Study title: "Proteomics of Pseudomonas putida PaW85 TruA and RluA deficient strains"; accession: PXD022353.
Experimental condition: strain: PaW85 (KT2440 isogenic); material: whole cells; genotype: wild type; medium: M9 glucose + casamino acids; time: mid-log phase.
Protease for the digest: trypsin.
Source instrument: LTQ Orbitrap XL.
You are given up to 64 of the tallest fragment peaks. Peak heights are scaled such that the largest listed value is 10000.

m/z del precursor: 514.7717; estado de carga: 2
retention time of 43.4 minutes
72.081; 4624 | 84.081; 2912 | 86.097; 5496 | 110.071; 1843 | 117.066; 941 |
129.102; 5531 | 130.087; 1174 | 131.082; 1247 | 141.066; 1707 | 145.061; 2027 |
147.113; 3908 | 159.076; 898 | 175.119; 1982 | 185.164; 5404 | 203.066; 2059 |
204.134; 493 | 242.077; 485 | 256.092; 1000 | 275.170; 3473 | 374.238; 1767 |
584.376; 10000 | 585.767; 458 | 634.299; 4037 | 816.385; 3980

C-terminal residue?
That is lysine (K).

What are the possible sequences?
GSDGQPLVAGK (confident)

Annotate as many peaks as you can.
72.081,immonium V
84.081,immonium K-NH3
86.097,immonium L/I
117.066,a2
129.102,y1-H2O
130.087,y1-NH3
145.061,b2
147.113,y1
203.066,internal-SD
204.134,y2
242.077,b3-H2O
275.170,y3
374.238,y4
584.376,y6

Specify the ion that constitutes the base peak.
The m/z 584.376 peak is y6, meaning the last 6 residues (PLVAGK), charge 1+.

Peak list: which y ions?
y1, y2, y3, y4 and y6.

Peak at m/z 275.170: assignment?
You are looking at y3 at m/z 275.170, which corresponds to the last 3 residues (AGK), charge 1+.

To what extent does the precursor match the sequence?
Calculated m/z: 514.7722; error: -0.9 ppm.